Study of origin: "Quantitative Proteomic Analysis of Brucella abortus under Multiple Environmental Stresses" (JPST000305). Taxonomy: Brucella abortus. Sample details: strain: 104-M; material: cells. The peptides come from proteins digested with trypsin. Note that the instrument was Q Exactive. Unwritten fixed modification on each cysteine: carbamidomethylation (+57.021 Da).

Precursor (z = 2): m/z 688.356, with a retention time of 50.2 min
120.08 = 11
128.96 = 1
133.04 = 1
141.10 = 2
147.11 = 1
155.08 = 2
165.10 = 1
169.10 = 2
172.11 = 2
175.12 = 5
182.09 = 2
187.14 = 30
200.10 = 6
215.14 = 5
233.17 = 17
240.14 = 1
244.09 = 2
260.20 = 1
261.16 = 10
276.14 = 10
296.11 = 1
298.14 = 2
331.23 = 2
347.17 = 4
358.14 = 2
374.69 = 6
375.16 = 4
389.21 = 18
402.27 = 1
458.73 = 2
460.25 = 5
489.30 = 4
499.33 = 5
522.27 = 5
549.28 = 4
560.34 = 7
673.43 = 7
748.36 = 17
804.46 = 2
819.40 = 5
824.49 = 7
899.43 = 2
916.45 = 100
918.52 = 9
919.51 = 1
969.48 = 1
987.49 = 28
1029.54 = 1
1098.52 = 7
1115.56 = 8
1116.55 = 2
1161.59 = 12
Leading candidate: IFQAPAPEAFER, very strong, 99%
PTMs: none
Share of listed intensity explained: 66%
From protein: Cell division protein FtsZ (ftsZ, Q57C84)
Observed mass: 1374.697 Da
Order not shown by the fragments: I1-F2, P7-E8, A9-E11
What each peak is: 916.45 y8 | 987.49 y9 | 748.36 y6 | 233.17 a2 | 120.08 Imm-F | 261.16 b2 | 276.14 FQ internal | 1115.56 y10 | 1098.52 y10-NH3 | 374.69 y6^2+ | 200.10 QA internal | 175.12 y1 | 522.27 y4 | 460.25 b4 | 819.40 y7 | 347.17 FQA internal | 549.28 y10-H2O^2+ | 298.14 APE internal | 458.73 y8^2+ | 899.43 y8-NH3 | 141.10 AP-CO internal | 169.10 AP internal | 172.11 QA-CO internal | 969.48 y9-H2O | 240.14 APA internal